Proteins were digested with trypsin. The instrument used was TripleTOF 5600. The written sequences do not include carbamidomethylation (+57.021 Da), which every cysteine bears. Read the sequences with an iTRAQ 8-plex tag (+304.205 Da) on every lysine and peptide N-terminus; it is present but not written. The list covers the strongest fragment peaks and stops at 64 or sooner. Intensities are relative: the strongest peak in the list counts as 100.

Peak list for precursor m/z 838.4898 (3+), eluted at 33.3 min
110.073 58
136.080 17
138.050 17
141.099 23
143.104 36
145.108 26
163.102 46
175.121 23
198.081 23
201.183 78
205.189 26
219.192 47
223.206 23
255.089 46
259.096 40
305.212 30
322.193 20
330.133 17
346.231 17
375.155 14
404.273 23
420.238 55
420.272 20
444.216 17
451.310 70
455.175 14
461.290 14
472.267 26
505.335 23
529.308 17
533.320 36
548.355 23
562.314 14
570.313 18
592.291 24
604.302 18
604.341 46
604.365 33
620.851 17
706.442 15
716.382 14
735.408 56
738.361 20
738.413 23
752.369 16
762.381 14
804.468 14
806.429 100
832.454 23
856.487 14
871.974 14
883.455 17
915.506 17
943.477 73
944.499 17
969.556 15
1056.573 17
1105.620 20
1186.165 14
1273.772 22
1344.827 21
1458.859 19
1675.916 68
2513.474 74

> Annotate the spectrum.
y1 +K: 451.310
y5: 1273.772
y6 +A: 1344.827
b1 +D: 420.238
b2 +I: 533.320
b3 +A: 604.365
b4 +M: 735.408
b5 +A: 806.429
b6 +H: 943.477
b7 +I: 1056.573
b9^2 +LA: 620.851
a2: 505.335
immonium H: 110.073
cleaved tag: 305.212

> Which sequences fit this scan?
DIAMAHILAFENKK, 0.99

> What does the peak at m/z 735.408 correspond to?
The signal at m/z 735.408 corresponds to b4, namely the first 4 residues (DIAM), charge 1+.

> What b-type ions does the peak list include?
b1, b2, b3, b4, b5, b6, b7 and b9.

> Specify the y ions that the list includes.
y1, y5 and y6.